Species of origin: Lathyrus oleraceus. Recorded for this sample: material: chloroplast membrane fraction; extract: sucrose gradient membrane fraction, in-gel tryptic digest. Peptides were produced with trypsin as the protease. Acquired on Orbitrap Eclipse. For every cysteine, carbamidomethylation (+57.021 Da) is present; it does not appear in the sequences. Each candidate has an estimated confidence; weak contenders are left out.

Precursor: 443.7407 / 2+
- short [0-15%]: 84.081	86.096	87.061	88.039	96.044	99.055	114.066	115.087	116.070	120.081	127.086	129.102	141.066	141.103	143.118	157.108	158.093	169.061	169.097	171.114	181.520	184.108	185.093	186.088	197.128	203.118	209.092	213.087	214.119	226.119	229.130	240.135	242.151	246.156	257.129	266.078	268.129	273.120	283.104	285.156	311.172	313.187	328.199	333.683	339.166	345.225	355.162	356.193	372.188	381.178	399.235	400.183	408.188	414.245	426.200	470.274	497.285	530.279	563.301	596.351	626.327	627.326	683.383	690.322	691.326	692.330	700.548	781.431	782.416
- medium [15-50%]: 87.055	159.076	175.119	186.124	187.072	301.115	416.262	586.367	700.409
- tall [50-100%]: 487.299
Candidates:
1) DANVAAVAR: very high, 99%
Modifications: none
Elemental formula: C36H63N13O13
Matched intensity: 80%
Cleavages seen: 7 of 8
Measured neutral mass: 885.467 Da
Order taken from the database: D1-A2
Labelled peaks:
y5+ 487.30
y4+ 416.26
a2+ 159.08
y6+ 586.37
y7+ 700.41
b3+ 301.12
N immonium 87.06
y1+ 175.12
b2+ 187.07
internal-NV-CO 186.12
y7-NH3+ 683.38
y2-NH3+ 229.13
y3+ 345.23
a1+ 88.04
y2+ 246.16
b3-H2O+ 283.10
internal-VAA 242.15
internal-AN 186.09
internal-NV 214.12
b4+ 400.18
y3-NH3+ 328.20
y1-NH3+ 158.09
a4+ 372.19
a3+ 273.12
y5-NH3+ 470.27
y4-NH3+ 399.24
internal-VA 171.11
internal-ANV 285.16
internal-VA-CO 143.12
internal-ANVA 356.19
internal-AAVA 313.19
b2-H2O+ 169.06
y1-H2O+ 157.11